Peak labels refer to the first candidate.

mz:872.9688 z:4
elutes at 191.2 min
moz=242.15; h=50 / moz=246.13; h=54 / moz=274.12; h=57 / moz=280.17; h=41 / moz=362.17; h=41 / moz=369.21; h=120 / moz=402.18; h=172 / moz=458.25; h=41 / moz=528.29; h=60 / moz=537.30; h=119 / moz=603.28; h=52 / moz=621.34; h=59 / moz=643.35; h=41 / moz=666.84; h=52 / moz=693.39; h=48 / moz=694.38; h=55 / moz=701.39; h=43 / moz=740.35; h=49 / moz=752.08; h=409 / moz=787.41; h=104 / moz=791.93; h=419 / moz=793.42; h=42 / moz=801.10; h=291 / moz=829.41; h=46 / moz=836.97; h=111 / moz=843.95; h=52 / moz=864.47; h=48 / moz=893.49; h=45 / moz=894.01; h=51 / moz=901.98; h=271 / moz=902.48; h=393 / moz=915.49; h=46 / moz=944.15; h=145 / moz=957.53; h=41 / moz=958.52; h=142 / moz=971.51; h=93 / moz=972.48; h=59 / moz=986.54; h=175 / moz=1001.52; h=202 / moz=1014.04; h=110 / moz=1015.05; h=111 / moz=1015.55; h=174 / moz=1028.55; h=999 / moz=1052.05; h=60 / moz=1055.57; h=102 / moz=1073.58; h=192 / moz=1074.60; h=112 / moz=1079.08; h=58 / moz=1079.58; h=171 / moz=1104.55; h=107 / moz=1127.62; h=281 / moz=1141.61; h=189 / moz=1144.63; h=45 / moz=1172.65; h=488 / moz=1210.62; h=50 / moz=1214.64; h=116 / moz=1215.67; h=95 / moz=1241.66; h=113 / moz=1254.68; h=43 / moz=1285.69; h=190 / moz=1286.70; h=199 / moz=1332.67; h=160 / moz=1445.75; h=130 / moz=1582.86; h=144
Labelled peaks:
* 1028.55 = y9
* 1127.62 = y10
* 1214.64 = y11
* 1285.69 = y12
* 643.35 = y12 2+
* 1582.86 = y15
* 791.93 = y15 2+
* 528.29 = y15 3+
* 901.98 = y17 2+
* 958.52 = y18 2+
* 1079.08 = y20 2+
* 915.49 = b8
* 458.25 = b8 2+
* 986.54 = b9
* 1073.58 = b10
* 537.30 = b10 2+
* 1172.65 = b11
* 1332.67 = b12
* 666.84 = b12 2+
* 1445.75 = b13
* 787.41 = b14 2+
* 843.95 = b15 2+
* 864.47 = y16-H2O 2+
* 1014.04 = y19-NH3 2+
* 1055.57 = b10-H2O
* 242.15 = internal LQ
* 246.13 = internal C(+57.02)L-CO
* 274.12 = internal C(+57.02)L
* 362.17 = internal YPT
* 369.21 = internal PTVA
* 402.18 = internal C(+57.02)LQ
* 902.48 = y17 2+ iso1
* 1286.70 = y12 iso1
Proposed peptides: {"FLEGVRNVASVC(+57.02)LQIGYPTVASVPHSIINGYK": 0.90}
Modifications: carbamidomethylation on C12 | Formula: C158H250N42O45S | Monoisotopic mass: 3487.8286 Da | Error: +5.0 ppm | Matched intensity: 64% | Cleavages seen: 13 of 31 | Source protein: Large ribosomal subunit protein uL10 (Rplp0, P14869) | Organism: Mus musculus

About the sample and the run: The sample is from Mus musculus. The sample: material: primary hepatocytes; genotype: liver-specific Cluh knockout. Proteolysis: trypsin. Acquisition details: instrument Q Exactive, fragmentation HCD.